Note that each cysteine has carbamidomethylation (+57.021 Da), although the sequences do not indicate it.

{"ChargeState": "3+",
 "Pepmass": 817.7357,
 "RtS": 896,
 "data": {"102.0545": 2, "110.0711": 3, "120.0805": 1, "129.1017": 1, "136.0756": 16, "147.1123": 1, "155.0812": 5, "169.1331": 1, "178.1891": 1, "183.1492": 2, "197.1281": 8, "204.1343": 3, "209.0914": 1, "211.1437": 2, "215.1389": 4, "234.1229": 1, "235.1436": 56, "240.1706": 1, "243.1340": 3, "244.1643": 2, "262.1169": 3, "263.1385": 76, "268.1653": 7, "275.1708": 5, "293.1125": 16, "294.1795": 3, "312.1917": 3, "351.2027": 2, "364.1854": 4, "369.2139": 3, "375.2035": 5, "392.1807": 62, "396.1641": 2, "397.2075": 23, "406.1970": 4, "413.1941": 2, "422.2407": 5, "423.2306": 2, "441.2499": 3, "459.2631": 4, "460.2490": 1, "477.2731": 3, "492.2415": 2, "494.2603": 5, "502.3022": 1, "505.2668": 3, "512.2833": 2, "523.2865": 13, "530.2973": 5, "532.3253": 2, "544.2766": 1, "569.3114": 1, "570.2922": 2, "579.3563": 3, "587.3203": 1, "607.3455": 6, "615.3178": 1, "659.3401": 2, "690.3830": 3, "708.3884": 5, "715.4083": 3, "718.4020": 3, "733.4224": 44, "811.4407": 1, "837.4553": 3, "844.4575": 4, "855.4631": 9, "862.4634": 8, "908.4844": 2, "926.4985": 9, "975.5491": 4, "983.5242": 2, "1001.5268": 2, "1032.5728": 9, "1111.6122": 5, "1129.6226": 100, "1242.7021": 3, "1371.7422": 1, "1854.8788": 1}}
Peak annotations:
532.3253	y4
718.4020	y5 +W
855.4631	y6 +H
926.4985	y7 +A
1854.8788	y15
413.1941	b3 +QFH
396.1641	b3-NH3
102.0545	immonium E
110.0711	immonium H
120.0805	immonium F
Candidate: QFHLAPVMDEEEVAHWFLPR, 90%
Modified residues: none; Explained intensity: 5%; Bond coverage: 6 of 19; Order not shown by the fragments: Q1-H3, L4-A5, P6-V13, F17-R20

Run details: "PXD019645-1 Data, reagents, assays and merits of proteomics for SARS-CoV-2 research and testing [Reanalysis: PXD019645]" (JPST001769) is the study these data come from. Digested with trypsin. Acquisition was done on Orbitrap Fusion Lumos.